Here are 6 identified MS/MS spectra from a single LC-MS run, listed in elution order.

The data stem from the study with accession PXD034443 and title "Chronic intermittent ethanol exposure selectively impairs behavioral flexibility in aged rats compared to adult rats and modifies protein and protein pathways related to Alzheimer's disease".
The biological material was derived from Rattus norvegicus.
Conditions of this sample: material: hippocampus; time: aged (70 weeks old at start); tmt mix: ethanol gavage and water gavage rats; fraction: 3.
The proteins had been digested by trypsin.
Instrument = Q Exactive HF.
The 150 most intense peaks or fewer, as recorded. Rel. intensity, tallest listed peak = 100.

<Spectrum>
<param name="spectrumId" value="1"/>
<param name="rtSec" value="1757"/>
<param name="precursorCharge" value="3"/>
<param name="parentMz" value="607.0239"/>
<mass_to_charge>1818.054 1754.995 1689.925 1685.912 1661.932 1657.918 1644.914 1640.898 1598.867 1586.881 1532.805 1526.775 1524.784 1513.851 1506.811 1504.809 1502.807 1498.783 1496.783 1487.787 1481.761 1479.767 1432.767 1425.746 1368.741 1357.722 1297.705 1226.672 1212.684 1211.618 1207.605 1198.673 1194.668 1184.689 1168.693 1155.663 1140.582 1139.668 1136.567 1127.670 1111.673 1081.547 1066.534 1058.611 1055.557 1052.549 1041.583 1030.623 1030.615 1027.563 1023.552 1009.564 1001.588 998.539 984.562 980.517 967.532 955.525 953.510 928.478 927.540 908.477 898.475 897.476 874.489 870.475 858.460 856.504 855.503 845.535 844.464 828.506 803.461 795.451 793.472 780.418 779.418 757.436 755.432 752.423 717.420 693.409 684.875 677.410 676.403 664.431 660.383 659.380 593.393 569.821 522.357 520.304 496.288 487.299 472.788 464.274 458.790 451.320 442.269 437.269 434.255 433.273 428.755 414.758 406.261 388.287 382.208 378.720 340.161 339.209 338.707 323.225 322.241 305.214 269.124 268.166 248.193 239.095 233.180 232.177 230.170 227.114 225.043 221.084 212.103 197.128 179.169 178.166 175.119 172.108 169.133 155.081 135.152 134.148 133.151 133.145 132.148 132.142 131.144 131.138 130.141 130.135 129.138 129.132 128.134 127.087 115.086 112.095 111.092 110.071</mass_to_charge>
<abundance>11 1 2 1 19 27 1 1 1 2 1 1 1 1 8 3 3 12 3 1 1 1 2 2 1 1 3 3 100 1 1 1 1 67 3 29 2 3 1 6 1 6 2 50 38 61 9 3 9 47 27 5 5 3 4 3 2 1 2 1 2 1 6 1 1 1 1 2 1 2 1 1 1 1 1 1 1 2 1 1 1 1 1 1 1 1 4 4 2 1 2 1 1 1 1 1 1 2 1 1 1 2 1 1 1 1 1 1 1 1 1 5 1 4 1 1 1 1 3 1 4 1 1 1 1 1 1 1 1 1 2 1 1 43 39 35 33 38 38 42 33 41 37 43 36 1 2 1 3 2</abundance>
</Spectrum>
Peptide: [TMTpro]-EK[TMTpro]C[Carbamidomethyl]EAAAK[TMTpro], fairly high, 90%
Chemical formula: C60[13C]21H138N14[15N]6O23S | Precursor error: +0.4 ppm | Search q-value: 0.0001
Fragment ions: 128.13 tag reporter | 129.13 tag reporter | 129.14 tag reporter | 130.14 tag reporter | 130.14 tag reporter | 131.14 tag reporter | 131.14 tag reporter | 132.14 tag reporter | 132.15 tag reporter | 133.15 tag reporter | 133.15 tag reporter | 134.15 tag reporter | 135.15 tag reporter | 305.21 tag ion | 406.26 a1 | 434.26 b1 | 451.32 y1 | 522.36 y2 | 593.39 y3 | 664.43 y4 | 684.88 b7(2+) | 693.41 y7(2+) | 793.47 y5 | 953.51 y6 | 1009.56 b3-NH3 | 1198.67 a5 | 1226.67 b5 | 1297.71 b6 | 1368.74 b7

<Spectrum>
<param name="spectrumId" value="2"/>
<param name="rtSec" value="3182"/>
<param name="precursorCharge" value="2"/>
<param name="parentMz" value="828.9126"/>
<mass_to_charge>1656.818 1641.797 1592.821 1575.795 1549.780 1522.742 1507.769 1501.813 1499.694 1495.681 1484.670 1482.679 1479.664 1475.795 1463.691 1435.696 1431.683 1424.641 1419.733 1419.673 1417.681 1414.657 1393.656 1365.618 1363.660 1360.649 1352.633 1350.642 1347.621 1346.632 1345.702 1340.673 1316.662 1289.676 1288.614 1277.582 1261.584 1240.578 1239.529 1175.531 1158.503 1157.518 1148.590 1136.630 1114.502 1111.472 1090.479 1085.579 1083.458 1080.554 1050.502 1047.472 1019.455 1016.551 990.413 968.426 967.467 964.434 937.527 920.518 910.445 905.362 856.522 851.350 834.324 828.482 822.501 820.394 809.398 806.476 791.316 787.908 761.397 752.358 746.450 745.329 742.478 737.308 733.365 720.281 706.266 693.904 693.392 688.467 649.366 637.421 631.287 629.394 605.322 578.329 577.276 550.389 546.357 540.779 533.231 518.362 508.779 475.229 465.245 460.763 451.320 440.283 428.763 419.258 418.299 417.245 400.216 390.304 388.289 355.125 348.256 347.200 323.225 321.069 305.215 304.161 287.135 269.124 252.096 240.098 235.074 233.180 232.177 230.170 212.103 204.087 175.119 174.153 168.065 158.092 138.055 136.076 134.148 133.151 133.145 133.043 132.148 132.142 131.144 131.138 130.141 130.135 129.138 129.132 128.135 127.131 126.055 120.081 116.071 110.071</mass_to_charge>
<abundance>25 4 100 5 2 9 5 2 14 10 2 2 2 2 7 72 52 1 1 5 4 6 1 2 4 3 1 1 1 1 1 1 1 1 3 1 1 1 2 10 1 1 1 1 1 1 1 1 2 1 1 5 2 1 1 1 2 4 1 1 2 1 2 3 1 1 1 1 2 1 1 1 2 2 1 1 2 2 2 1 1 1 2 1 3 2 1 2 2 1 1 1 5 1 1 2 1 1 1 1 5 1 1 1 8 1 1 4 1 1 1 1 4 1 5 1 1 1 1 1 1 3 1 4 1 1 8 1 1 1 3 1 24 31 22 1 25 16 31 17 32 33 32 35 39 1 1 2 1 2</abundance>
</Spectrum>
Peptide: [TMTpro]-LQM[Oxidation]LNC[Carbamidomethyl]C[Carbamidomethyl]IER, fairly high, 90%
Chemical formula: C61[13C]7H118N18[15N]2O21S3 | Precursor error: -0.7 ppm | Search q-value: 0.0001
Fragment ions: 127.13 tag reporter | 128.14 tag reporter | 129.13 tag reporter | 129.14 tag reporter | 130.14 tag reporter | 130.14 tag reporter | 131.14 tag reporter | 131.14 tag reporter | 132.14 tag reporter | 132.15 tag reporter | 133.04 Imm-C(cam) | 133.15 tag reporter | 133.15 tag reporter | 134.15 tag reporter | 158.09 y1-NH3 | 175.12 y1 | 287.14 y2-NH3 | 304.16 y2 | 305.22 tag ion | 390.30 a1 | 400.22 y3-NH3 | 417.25 y3 | 418.30 b1 | 518.36 a2 | 546.36 b2 | 577.28 y4 | 629.39 b3-CH4SO | 693.39 b3 | 720.28 y5-NH3 | 737.31 y5 | 742.48 b4-CH4SO | 806.48 b4 | 820.39 p-NH3(2+) | 834.32 y6-NH3 | 851.35 y6 | 856.52 b5-CH4SO | 920.52 b5 | 964.43 y7 | 1016.55 b6-CH4SO | 1047.47 y8-CH4SO | 1080.55 b6 | 1111.47 y8 | 1175.53 y9-CH4SO | 1239.53 y9 | 1240.58 b7 | 1656.82 p

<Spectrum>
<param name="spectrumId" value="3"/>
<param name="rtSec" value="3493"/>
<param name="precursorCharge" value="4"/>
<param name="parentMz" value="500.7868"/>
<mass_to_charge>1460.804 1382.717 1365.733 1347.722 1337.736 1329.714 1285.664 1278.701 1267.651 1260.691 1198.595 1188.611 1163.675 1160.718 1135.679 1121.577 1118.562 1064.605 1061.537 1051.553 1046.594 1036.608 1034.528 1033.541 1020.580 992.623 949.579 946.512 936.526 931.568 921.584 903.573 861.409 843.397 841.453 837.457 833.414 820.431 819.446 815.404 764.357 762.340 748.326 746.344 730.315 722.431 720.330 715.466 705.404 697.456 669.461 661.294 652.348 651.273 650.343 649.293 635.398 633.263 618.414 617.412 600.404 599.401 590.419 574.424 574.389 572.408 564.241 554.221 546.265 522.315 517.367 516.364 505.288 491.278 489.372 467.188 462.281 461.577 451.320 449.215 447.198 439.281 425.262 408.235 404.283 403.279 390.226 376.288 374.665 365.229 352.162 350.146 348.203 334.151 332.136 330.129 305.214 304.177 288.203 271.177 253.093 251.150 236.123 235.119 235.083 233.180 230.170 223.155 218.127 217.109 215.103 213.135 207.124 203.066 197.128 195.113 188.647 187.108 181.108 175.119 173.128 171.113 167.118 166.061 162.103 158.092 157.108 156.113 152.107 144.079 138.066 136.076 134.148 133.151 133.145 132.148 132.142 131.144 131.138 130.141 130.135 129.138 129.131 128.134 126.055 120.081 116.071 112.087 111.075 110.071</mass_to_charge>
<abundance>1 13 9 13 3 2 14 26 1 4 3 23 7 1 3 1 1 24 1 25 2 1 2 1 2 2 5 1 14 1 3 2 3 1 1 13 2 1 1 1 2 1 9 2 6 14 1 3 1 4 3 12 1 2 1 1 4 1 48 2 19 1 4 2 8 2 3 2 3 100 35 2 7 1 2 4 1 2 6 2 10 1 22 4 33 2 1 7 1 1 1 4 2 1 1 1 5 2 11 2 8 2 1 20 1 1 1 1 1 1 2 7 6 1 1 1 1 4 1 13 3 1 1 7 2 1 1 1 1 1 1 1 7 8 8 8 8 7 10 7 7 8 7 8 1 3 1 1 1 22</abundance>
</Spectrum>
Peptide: [TMTpro]-VLTPPHDVDSLPHLR, high, 99%
Chemical formula: C84[13C]7H147N23[15N]2O25 | Precursor error: +0.3 ppm | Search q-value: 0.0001 | Protein's organism: Rattus norvegicus
Fragment ions: 110.07 Imm-H | 111.08 Imm-H iso1 | 112.09 Imm-R-NH3 | 128.13 tag reporter | 129.13 tag reporter | 129.14 tag reporter | 130.14 tag reporter | 130.14 tag reporter | 131.14 tag reporter | 131.14 tag reporter | 132.14 tag reporter | 132.15 tag reporter | 133.15 tag reporter | 133.15 tag reporter | 134.15 tag reporter | 157.11 y1-H2O | 158.09 y1-NH3 | 167.12 internal-PP-CO | 175.12 y1 | 187.11 internal-DV-CO | 195.11 internal-PP | 203.07 internal-DS | 207.12 internal-PH-CO | 213.14 y3(2+) | 215.10 internal-DV | 223.16 internal-HL-CO | 235.12 internal-PH | 236.12 internal-PH iso1 | 251.15 internal-HL | 253.09 internal-HD | 271.18 y2-NH3 | 288.20 y2 | 305.21 tag ion | 330.13 internal-DVD | 348.20 internal-LPH | 350.15 internal-PHD | 352.16 internal-HDV | 376.29 a1 | 404.28 b1 | 408.24 y3-NH3 | 425.26 y3 | 447.20 internal-PPHD | 449.22 internal-PHDV | 461.58 y12(3+) | 467.19 internal-HDVD | 489.37 a2 | 505.29 y4-NH3 | 517.37 b2 | 522.32 y4 | 546.27 internal-PPHDV | 564.24 internal-PHDVD | 590.42 a3 | 600.40 b3-H2O | 618.41 b3 | 635.40 y5 | 651.27 internal-PHDVDS | 661.29 internal-PPHDVD | 697.46 b4-H2O | 705.40 y6-NH3 | 715.47 b4 | 722.43 y6 | 819.45 y7-H2O | 820.43 y7-NH3 | 837.46 y7 | 921.58 a6 | 931.57 b6-H2O | 936.53 y8 | 949.58 b6 | 1033.54 y9-H2O | 1034.53 y9-NH3 | 1036.61 a7 | 1046.59 b7-H2O | 1051.55 y9 | 1064.61 b7 | 1135.68 a8 | 1163.68 b8 | 1188.61 y10 | 1260.69 b9-H2O | 1267.65 y11-H2O | 1278.70 b9 | 1285.66 y11 | 1337.74 a10 | 1347.72 b10-H2O | 1365.73 b10 | 1382.72 y12 | 1460.80 b11-H2O

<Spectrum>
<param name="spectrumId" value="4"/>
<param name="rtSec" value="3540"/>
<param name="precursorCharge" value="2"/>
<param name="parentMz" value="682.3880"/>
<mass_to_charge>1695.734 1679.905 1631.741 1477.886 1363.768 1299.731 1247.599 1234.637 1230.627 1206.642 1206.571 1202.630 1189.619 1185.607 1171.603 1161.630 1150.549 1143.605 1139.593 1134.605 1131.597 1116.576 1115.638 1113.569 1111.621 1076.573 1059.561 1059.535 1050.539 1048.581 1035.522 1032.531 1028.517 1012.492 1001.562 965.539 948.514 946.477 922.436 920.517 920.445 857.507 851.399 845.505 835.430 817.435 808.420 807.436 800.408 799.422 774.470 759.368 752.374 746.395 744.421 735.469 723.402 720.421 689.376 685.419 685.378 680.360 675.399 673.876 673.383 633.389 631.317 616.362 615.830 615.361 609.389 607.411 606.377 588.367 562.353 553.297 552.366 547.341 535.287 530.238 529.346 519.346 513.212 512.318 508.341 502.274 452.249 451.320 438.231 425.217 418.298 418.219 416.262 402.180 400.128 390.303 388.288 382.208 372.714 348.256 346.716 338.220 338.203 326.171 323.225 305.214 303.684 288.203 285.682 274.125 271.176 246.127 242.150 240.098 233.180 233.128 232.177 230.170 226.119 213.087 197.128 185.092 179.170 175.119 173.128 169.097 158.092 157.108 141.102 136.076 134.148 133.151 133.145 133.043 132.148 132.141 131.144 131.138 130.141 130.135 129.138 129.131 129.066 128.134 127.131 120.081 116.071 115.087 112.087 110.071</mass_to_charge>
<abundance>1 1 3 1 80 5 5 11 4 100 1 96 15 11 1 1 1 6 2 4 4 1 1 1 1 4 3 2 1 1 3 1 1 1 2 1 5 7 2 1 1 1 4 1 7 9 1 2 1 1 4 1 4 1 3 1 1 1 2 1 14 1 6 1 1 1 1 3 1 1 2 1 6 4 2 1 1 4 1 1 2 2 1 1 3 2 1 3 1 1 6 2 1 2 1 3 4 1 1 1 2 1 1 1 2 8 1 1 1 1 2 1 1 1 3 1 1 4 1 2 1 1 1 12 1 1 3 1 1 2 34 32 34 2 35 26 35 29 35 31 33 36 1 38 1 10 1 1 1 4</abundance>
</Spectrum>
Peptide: [TMTpro]-LEQC[Carbamidomethyl]LQLR, fairly high, 90%
Chemical formula: C52[13C]7H103N15[15N]2O17S | Precursor error: +0.0 ppm | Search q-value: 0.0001
Fragment ions: 112.09 Imm-R-NH3 | 127.13 tag reporter | 128.13 tag reporter | 129.13 tag reporter | 129.14 tag reporter | 130.14 tag reporter | 130.14 tag reporter | 131.14 tag reporter | 131.14 tag reporter | 132.14 tag reporter | 132.15 tag reporter | 133.04 Imm-C(cam) | 133.15 tag reporter | 133.15 tag reporter | 134.15 tag reporter | 157.11 y1-H2O | 158.09 y1-NH3 | 175.12 y1 | 271.18 y2-NH3 | 288.20 y2 | 305.21 tag ion | 390.30 a1 | 416.26 y3 | 418.30 b1 | 512.32 y4-NH3 | 519.35 a2 | 529.35 y4 | 547.34 b2 | 673.38 p-H2O(2+) | 673.88 p-NH3(2+) | 675.40 b3 | 689.38 y5 | 800.41 y6-NH3 | 807.44 a4 | 817.44 y6 | 835.43 b4 | 920.52 a5 | 946.48 y7 | 948.51 b5 | 1048.58 a6 | 1076.57 b6 | 1363.77 p

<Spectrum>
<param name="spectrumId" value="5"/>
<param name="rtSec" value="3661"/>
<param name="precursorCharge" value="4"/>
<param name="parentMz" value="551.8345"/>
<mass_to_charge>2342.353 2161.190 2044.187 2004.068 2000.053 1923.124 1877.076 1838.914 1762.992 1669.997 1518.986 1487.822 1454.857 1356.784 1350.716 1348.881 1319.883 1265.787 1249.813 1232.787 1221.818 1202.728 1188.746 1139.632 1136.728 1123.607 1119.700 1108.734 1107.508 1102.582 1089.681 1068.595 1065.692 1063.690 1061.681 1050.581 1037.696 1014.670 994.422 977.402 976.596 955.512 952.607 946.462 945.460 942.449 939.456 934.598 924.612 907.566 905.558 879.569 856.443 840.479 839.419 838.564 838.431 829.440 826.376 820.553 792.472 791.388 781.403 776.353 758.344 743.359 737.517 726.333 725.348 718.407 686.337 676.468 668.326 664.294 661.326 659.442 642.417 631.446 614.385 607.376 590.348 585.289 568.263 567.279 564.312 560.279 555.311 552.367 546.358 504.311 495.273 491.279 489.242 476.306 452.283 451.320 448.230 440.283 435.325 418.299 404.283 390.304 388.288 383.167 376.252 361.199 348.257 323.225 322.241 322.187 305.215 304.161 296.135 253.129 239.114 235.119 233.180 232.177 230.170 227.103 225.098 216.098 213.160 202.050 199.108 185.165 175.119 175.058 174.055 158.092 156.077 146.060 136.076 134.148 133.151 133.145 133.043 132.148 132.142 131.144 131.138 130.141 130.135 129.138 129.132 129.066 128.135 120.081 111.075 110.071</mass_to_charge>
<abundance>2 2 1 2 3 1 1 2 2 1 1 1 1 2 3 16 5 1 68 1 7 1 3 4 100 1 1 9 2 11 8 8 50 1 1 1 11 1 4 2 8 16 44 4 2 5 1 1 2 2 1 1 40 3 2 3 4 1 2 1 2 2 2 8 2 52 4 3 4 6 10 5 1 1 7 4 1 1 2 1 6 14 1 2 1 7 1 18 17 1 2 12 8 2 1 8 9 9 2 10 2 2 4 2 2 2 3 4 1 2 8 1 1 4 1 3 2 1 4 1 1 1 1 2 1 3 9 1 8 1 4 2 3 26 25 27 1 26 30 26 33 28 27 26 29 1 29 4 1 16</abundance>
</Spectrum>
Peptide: [TMTpro]-K[TMTpro]TNLALVIGTHSWR, high, 99%
Chemical formula: C88[13C]14H168N24[15N]4O25 | Precursor error: +0.1 ppm | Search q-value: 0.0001 | Protein's organism: Rattus norvegicus
Fragment ions: 110.07 Imm-H | 111.08 Imm-H iso1 | 128.14 tag reporter | 129.13 tag reporter | 129.14 tag reporter | 130.14 tag reporter | 130.14 tag reporter | 131.14 tag reporter | 131.14 tag reporter | 132.14 tag reporter | 132.15 tag reporter | 133.15 tag reporter | 133.15 tag reporter | 134.15 tag reporter | 158.09 y1-NH3 | 175.12 y1 | 185.17 internal-LV-CO | 213.16 internal-LV | 216.10 internal-TN | 225.10 internal-HS | 239.11 internal-TH | 296.14 internal-GTH | 305.22 tag ion | 361.20 y2 | 383.17 internal-GTHS | 448.23 y3 | 567.28 y4-H2O | 568.26 y4-NH3 | 585.29 y4 | 668.33 y5-H2O | 686.34 y5 | 725.35 y6-H2O | 726.33 y6-NH3 | 737.52 b1 | 743.36 y6 | 820.55 b2-H2O | 838.43 y7-H2O | 838.56 b2 | 839.42 y7-NH3 | 856.44 y7 | 924.61 a3 | 934.60 b3-H2O | 952.61 b3 | 955.51 y8 | 1037.70 a4 | 1050.58 y9-H2O | 1065.69 b4 | 1068.60 y9 | 1108.73 a5 | 1119.70 b5-NH3 | 1136.73 b5 | 1139.63 y10 | 1221.82 a6 | 1232.79 b6-NH3 | 1249.81 b6 | 1348.88 b7 | 1518.99 b9

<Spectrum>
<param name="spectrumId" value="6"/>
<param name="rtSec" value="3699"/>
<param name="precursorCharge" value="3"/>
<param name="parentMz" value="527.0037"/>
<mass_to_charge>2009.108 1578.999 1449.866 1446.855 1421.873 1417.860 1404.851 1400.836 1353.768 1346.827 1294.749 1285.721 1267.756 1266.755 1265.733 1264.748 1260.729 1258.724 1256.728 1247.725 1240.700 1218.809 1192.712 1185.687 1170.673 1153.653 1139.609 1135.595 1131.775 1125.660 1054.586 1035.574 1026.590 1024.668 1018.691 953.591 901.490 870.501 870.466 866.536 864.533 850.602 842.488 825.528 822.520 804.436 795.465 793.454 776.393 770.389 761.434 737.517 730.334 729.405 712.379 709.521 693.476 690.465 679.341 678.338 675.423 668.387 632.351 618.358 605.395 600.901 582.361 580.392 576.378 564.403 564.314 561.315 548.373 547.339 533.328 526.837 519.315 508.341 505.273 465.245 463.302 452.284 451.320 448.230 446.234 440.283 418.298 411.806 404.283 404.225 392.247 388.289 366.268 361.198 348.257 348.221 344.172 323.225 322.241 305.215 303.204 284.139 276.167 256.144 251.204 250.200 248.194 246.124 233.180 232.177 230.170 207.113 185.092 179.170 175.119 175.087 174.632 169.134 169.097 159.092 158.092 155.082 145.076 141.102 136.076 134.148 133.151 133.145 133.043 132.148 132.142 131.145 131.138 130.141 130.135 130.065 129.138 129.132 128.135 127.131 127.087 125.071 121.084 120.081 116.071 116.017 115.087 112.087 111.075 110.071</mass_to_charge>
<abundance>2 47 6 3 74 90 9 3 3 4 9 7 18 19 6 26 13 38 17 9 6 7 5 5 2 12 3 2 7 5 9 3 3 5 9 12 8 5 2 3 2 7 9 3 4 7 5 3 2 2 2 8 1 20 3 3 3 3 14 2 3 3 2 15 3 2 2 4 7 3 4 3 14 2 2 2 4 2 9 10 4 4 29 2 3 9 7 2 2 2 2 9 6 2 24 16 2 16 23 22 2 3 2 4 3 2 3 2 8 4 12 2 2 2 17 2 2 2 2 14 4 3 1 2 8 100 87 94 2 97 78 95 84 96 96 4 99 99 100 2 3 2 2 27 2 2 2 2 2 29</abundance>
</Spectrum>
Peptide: [TMTpro]-K[TMTpro]LPALSWR, fairly high, 90%
Chemical formula: C62[13C]14H125N15[15N]4O16 | Precursor error: -0.6 ppm | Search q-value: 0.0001 | Protein's organism: Rattus norvegicus
Fragment ions: 112.09 Imm-R-NH3 | 127.13 tag reporter | 128.14 tag reporter | 129.13 tag reporter | 129.14 tag reporter | 130.14 tag reporter | 130.14 tag reporter | 131.14 tag reporter | 131.15 tag reporter | 132.14 tag reporter | 132.15 tag reporter | 133.15 tag reporter | 133.15 tag reporter | 134.15 tag reporter | 158.09 y1-NH3 | 159.09 Imm-W | 175.12 y1 | 305.22 tag ion | 344.17 y2-NH3 | 361.20 y2 | 448.23 y3 | 561.32 y4 | 600.90 b6-H2O(2+) | 632.35 y5 | 709.52 a1 | 712.38 y6-NH3 | 729.41 y6 | 737.52 b1 | 842.49 y7 | 850.60 b2 | 1018.69 b4 | 1131.78 b5 | 1218.81 b6 | 1579.00 p